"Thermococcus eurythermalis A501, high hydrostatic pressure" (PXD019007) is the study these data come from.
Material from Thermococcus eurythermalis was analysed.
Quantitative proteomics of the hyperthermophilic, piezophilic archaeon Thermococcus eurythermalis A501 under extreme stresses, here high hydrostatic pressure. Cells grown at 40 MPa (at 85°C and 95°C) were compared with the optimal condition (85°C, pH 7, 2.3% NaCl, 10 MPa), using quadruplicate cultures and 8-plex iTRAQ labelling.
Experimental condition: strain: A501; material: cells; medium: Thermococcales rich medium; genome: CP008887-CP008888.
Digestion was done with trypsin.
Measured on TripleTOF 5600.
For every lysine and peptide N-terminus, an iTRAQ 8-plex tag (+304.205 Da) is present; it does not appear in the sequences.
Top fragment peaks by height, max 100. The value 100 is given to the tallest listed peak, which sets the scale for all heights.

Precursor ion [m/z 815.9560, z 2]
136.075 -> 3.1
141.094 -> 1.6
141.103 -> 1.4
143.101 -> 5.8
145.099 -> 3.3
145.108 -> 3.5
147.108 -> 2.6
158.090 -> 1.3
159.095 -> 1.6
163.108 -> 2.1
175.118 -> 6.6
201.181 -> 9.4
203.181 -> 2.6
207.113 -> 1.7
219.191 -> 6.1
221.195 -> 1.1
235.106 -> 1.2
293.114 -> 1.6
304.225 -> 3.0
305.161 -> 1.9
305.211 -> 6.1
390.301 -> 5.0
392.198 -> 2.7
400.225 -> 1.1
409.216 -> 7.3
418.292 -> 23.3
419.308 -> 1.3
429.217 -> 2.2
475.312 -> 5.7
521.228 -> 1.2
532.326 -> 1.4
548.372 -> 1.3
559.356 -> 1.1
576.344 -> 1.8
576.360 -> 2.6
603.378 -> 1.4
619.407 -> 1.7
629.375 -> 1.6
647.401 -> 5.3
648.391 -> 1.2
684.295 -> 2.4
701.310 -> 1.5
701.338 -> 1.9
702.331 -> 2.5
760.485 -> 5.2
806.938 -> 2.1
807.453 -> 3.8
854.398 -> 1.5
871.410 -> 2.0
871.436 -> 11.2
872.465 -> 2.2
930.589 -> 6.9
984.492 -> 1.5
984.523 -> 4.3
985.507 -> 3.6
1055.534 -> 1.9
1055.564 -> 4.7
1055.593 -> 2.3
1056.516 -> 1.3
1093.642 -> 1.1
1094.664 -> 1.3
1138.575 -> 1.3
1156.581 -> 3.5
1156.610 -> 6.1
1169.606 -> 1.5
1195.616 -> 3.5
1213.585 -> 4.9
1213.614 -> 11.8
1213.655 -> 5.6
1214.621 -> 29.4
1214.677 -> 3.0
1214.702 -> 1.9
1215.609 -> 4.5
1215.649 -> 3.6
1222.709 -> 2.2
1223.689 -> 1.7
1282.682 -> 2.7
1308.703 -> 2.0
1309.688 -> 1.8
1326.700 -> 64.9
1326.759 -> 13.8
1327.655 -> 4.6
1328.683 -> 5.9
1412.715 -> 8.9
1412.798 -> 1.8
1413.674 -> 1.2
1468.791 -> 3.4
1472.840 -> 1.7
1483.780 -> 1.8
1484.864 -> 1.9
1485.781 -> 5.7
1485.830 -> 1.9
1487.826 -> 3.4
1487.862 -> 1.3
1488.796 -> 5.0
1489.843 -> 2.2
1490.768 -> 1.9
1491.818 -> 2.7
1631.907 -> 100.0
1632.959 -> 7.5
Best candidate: LGTAIGIYESFR (almost certain)
PTMs: only the fixed ones
Formula: C68[13C]7H119N18[15N]O21
Calculated mass: 1629.9033 Da
Error: -3.6 ppm
Backbone bonds with an ion: 9 of 11
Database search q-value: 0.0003
Taxon: Thermococcus eurythermalis
Precursor neutral mass: 1629.897 Da
Fragment matches:
m/z 175.118: y1
m/z 409.216: y3
m/z 701.338: y5
m/z 871.436: y7
m/z 984.523: y8
m/z 1055.564: y9
m/z 1156.610: y10
m/z 1213.614: y11
m/z 418.292: b1
m/z 475.312: b2
m/z 576.360: b3
m/z 647.401: b4
m/z 760.485: b5
m/z 930.589: b7
m/z 1093.642: b8
m/z 1222.709: b9
m/z 158.090: y1-NH3
m/z 305.161: y2-NH3
m/z 392.198: y3-NH3
m/z 521.228: y4-NH3
m/z 684.295: y5-NH3
m/z 854.398: y7-NH3
m/z 1138.575: y10-H2O
m/z 1195.616: y11-H2O
m/z 390.301: a1
m/z 548.372: a3
m/z 619.407: a4
m/z 806.938: p-H2O++
m/z 807.453: p-NH3++
m/z 136.075: imm Y
m/z 305.211: tag ion